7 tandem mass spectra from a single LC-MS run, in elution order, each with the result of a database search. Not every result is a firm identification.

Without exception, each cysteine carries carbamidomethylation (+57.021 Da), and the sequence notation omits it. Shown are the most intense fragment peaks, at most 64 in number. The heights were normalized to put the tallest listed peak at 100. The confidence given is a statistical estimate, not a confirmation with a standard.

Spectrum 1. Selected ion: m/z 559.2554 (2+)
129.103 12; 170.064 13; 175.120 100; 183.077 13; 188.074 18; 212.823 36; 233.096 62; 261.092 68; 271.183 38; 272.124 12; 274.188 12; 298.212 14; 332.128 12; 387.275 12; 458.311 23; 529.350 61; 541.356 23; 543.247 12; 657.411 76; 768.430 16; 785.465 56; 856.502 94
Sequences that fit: not identified
Some peaks fit a peptide that may have been co-isolated: MEAQQAALVR, 2+, precursor 558.80. Ions: 175.120: y1, 261.092: b2, 274.188: y2, 332.128: b3, 387.275: y3, 458.311: y4, 785.465: y7, 856.502: y8

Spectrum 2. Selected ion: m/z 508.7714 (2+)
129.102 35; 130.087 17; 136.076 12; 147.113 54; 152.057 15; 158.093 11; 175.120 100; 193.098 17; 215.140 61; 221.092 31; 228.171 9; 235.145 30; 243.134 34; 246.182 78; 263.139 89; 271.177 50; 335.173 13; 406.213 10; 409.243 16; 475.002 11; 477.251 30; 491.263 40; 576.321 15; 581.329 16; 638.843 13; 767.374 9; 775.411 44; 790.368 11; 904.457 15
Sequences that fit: not identified

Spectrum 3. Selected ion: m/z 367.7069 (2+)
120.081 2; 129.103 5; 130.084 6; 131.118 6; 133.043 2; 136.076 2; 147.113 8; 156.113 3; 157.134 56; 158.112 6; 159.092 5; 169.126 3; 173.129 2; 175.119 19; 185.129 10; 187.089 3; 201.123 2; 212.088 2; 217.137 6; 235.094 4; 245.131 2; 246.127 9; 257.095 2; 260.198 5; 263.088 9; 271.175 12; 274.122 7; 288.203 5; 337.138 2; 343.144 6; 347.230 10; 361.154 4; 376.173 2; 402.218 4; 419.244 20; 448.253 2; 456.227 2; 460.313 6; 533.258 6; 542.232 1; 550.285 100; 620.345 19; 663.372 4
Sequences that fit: unidentified

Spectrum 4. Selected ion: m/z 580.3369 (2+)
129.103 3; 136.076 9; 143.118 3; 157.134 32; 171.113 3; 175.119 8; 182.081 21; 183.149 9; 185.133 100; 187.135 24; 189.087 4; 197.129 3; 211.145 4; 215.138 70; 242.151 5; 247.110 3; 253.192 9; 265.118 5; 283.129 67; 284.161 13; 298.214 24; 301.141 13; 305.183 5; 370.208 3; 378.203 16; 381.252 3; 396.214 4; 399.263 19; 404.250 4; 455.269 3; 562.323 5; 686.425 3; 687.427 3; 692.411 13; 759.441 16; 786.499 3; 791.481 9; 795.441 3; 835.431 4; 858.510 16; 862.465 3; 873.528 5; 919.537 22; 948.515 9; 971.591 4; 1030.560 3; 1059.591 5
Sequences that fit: {"STLVNQLVGTK": "moderate, 80%", "something unlisted": "very weak, 20%"}
Assigned peaks: 305.183: y3, 404.250: y4, 759.441: y7, 858.510: y8, 971.591: y9, 189.087: b2, 129.103: y1-H2O, 284.161: b3-H2O

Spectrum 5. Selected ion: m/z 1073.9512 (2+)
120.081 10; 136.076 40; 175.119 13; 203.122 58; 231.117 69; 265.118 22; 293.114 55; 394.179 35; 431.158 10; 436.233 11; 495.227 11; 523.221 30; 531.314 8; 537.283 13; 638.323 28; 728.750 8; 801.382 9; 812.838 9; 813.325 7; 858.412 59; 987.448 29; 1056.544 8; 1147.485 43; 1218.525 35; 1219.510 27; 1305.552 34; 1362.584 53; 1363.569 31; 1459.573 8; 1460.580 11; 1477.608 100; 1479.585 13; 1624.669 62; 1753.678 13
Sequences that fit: unidentified

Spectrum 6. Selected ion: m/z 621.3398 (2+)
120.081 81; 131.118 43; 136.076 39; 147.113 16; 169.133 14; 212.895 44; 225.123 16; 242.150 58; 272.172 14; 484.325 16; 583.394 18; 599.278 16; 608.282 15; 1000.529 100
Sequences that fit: {"LQFFNQAFVK": "weak, 60%", "something unlisted": "weak, 40%"}
Assigned peaks: 147.113: y1, 1000.529: y8, 242.150: b2, 225.123: b2-NH3, 120.081: immonium F

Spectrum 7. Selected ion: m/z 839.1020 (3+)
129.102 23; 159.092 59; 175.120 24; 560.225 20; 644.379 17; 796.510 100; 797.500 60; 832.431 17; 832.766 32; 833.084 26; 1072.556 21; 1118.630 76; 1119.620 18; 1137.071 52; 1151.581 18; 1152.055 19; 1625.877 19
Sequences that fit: unknown

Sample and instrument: Taxonomy: Brucella abortus. Digestion was done with trypsin. Measured on Q Exactive.